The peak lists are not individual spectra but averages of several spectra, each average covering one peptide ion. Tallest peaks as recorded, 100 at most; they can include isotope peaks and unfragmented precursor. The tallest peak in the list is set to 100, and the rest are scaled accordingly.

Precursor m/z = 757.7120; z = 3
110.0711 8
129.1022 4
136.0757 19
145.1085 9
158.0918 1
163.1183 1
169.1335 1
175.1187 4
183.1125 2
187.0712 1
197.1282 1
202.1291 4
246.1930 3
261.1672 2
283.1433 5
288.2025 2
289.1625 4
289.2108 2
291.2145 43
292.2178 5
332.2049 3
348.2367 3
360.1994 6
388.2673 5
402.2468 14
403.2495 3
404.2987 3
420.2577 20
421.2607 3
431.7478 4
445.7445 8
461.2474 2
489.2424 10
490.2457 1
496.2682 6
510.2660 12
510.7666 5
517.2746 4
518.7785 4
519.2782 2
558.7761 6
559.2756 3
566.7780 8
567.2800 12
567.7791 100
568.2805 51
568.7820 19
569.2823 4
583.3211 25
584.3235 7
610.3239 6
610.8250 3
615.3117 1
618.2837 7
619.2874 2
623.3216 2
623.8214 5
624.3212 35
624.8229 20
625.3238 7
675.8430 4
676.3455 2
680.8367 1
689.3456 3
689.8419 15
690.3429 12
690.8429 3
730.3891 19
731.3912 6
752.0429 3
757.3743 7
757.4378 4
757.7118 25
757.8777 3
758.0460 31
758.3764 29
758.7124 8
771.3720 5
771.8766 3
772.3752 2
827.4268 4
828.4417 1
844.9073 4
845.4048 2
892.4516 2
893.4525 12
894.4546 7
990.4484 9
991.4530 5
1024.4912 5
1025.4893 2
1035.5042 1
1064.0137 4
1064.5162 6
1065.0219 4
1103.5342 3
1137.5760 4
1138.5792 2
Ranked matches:
1. (itraq4)-GSAEEK(itraq4)EDLMYFYEK(itraq4), near certain
Mods: an iTRAQ 4-plex tag on the N-terminus, an iTRAQ 4-plex tag on K6 and an iTRAQ 4-plex tag on K15; Formula: C94[13C]9H155N20[15N]3O32S; Monoisotopic mass: 2270.1142 Da; Explained intensity: 81%; Residues the ladder does not order: none
Peak identities: 136.0757: Imm-Y, 145.1085: cleaved tag, 202.1291: b1, 261.1672: a2, 289.1625: b2, 291.2145: y1, 292.2178: y1 13C, 332.2049: a3, 360.1994: b3, 402.2468: y2-H2O, 403.2495: y2-H2O 13C, 420.2577: y2, 421.2607: y2 13C, 445.7445: b6(2+), 461.2474: a4, 489.2424: b4, 490.2457: b4 13C, 510.2660: b7(2+), 510.7666: b7(2+) 13C, 517.2746: internal-K(itraq4)ED, 558.7761: b8-H2O(2+), 559.2756: b8-H2O(2+) 13C, 567.7791: b8(2+), 568.2805: b8(2+) 13C, 568.7820: b8(2+) 13C2, 569.2823: b8(2+) 13C3, 583.3211: y3, 584.3235: y3 13C, 615.3117: b9-H2O(2+), 618.2837: b5, 619.2874: b5 13C, 624.3212: b9(2+), 624.8229: b9(2+) 13C, 625.3238: b9(2+) 13C2, 680.8367: b10-H2O(2+), 689.8419: b10(2+), 690.3429: b10(2+) 13C, 690.8429: b10(2+) 13C2, 730.3891: y4, 731.3912: y4 13C, 752.0429: prec-NH3(3+), 757.7118: prec(3+), 758.0460: prec(3+) 13C, 758.3764: prec(3+) 13C2, 758.7124: prec(3+) 13C3, 771.3720: b11(2+), 771.8766: b11(2+) 13C, 772.3752: b11(2+) 13C2, 827.4268: y10(2+), 844.9073: b12(2+), 845.4048: b12(2+) 13C, 893.4525: y5, 894.4546: y5 13C, 1024.4912: y6, 1025.4893: y6 13C, 1035.5042: y14(2+), 1137.5760: y7, 1138.5792: y7 13C

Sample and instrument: Taxon: Plasmodium falciparum. Tandem mass spectra were obtained by HCD.